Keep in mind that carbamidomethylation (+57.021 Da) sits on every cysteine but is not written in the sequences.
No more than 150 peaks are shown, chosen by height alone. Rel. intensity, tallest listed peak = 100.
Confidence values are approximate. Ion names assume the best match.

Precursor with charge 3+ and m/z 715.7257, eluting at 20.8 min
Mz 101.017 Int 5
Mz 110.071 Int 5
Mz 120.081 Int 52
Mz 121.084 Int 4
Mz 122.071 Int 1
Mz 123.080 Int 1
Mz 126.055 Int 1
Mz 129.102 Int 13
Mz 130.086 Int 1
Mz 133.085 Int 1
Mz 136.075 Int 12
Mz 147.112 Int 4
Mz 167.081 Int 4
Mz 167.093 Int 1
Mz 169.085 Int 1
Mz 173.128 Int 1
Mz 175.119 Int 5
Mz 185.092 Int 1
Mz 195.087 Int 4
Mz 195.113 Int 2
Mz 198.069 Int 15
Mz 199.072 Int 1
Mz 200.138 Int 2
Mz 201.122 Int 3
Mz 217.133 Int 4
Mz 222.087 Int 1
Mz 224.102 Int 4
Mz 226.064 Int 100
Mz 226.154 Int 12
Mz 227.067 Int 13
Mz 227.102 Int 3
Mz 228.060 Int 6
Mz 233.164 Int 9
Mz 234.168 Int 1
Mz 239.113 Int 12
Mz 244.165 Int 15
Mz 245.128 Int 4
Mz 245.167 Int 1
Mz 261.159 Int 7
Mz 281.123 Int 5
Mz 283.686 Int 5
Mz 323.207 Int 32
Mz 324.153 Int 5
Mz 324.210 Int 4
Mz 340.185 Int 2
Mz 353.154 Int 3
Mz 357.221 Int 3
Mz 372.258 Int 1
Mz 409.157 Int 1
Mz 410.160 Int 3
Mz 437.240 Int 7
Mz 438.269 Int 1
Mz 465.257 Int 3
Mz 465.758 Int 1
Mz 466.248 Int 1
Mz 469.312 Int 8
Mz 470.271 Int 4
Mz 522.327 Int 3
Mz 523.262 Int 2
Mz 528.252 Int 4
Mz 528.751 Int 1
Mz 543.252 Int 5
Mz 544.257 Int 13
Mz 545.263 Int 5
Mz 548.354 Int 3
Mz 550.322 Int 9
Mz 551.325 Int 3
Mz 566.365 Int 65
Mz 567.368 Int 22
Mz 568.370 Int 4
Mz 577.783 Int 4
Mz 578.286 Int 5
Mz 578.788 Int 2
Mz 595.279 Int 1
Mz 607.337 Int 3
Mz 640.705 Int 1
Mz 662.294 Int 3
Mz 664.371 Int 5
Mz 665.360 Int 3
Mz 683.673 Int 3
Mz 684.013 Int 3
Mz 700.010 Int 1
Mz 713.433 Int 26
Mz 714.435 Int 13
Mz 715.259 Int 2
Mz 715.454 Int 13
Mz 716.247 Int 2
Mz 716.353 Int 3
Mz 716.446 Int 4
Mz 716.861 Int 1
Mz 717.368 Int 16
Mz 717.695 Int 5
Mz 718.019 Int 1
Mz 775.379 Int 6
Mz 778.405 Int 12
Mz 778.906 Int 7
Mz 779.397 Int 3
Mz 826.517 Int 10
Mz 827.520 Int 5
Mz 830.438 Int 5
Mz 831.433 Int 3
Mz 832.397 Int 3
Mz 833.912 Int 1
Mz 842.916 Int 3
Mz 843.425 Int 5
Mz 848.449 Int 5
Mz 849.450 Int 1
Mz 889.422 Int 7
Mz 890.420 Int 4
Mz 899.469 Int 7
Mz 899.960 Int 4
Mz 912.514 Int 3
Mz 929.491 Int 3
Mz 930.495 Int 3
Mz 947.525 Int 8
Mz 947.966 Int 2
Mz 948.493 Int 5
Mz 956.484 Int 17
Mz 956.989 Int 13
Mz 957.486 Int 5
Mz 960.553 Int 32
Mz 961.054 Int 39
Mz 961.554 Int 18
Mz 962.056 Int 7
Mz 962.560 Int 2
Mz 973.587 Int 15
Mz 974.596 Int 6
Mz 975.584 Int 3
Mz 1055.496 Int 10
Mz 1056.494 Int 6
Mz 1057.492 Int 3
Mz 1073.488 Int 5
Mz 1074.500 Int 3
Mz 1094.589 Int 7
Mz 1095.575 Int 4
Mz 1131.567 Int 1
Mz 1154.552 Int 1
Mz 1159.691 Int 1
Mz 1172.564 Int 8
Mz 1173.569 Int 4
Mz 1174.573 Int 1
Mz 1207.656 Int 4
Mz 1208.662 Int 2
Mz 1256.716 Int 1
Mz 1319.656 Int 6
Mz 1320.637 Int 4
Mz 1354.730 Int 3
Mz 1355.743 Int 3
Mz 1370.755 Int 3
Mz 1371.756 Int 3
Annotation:
imm. F 120.081
imm. F 13C 121.084
y(1)-H2O 129.102
y(1)-NH3 130.086
y(1) 147.112
y(2)-H2O 226.154
y(2) 244.165
y(2) 13C 245.167
y(5)²⁺ 283.686
int(PPK) 323.207
int(PPK) 13C 324.210
y(6)²⁺ 357.221
y(3) 372.258
y(4) 469.312
int(FPPK) 470.271
y(5) 566.365
y(5) 13C 567.368
y(5) 13C2 568.370
b(6) 662.294
y(6) 713.433
y(6) 13C 714.435
y(7) 826.517
y(7) 13C 827.520
b(8) 832.397
b(9) 889.422
b(9) 13C 890.420
y(8) 973.587
y(8) 13C 974.596
b(11)-H2O 1055.496
b(11)-H2O 13C 1056.494
b(11)-H2O 13C2 1057.492
b(12)-H2O 1154.552
y(10) 1159.691
b(12) 1172.564
b(12) 13C 1173.569
b(12) 13C2 1174.573
b(13) 1319.656
Peptide call: (ac)-PCPAPPVAGPSVFLFPPKPK (prob. 99%)
Elemental formula: C104H157N23O24S
Monoisotopic mass: 2144.1493 Da
Precursor mass error: +2.8 ppm
Explained intensity: 37%
Protein match: Immunoglobulin heavy constant gamma 2 (IGHG2, P01859)
Stretches of unproven order: P1-P6, V7-A8, S11-V12

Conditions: Derived from Homo sapiens. How were the ions fragmented? By HCD.